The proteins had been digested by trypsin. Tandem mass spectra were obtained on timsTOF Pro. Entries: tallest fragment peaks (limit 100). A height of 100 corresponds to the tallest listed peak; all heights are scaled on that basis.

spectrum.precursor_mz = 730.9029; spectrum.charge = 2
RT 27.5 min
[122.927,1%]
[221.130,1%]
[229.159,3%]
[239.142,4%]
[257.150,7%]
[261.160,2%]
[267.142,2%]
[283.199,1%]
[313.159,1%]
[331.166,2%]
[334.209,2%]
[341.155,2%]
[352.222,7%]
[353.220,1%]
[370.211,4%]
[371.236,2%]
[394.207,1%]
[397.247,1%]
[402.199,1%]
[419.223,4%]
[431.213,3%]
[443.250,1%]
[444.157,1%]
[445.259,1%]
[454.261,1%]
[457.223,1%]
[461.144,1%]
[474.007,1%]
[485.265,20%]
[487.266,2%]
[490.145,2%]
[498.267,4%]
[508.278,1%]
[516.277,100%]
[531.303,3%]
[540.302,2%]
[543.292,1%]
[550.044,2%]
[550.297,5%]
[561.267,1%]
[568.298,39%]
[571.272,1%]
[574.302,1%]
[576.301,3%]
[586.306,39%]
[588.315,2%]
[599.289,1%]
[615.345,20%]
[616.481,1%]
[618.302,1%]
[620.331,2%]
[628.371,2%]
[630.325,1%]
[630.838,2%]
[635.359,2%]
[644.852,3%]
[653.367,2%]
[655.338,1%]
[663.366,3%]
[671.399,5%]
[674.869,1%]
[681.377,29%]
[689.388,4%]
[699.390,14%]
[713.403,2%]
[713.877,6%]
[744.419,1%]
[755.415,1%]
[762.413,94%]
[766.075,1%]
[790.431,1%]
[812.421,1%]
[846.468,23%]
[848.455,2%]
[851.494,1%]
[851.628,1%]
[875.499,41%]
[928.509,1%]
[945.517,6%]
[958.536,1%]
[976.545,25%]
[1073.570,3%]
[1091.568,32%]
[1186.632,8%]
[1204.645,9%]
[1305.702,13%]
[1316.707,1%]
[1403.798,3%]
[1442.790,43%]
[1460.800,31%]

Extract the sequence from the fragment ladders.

A neutral mass of 1459.791 Da follows from the precursor at m/z 730.9029 with charge 2+.

y series, read from the C-terminus, beginning at water plus a proton (19.018):
y ion 419.223: +400.205 = an open gap
y ion 516.277: +97.054 = P
y ion 615.345: +99.068 = V
y ion 762.413: +147.068 = F
y ion 875.499: +113.086 = L/I
y ion 976.545: +101.046 = T
y ion 1091.568: +115.023 = D
y ion 1204.645: +113.077 = L/I
y ion 1305.702: +101.057 = T
MH+ - last y ion: 155.10 = L/I with the terminal +42.01

b ions, from the N-terminus, starting at a proton (1.007):
b2 257.150: +256.143 = a gap that could be K + Q
b4 485.265: +228.115 = a gap that could be D + L/I, or E + V
b5 586.306: +101.041 = T
b6 699.390: +113.084 = L/I
b7 846.468: +147.078 = F
b8 945.517: +99.049 = V

Combined: (ac)-LTLDTLFVP[gap 400.205]. These steps give only the mass of each gap. Any L could be I.

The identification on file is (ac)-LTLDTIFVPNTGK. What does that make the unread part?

NTGK weighs 400.207, for the gap of 400.205.
Whole peptide: calculated 1459.792 Da, measured 1459.791.

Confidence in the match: 0.90
Assignments:
mz,ion
516.277,y5
762.413,y7
875.499,y8
568.298,b5-H2O
586.306,b5
1091.568,y10
1460.800,parent
681.377,b6-H2O
976.545,y9
846.468,b7
615.345,y6
485.265,b4
699.390,b6
1305.702,y12
1204.645,y11
1186.632,y11-H2O
352.222,b3-H2O
257.150,b2
945.517,b8
671.399,a6
498.267,y5-H2O
239.142,b2-H2O
419.223,y4
229.159,a2
1073.570,y10-H2O
644.852,y12-NH3++
431.213,int TLDT
261.160,int IF
958.536,y9-H2O
402.199,y4-NH3
443.250,int LDTI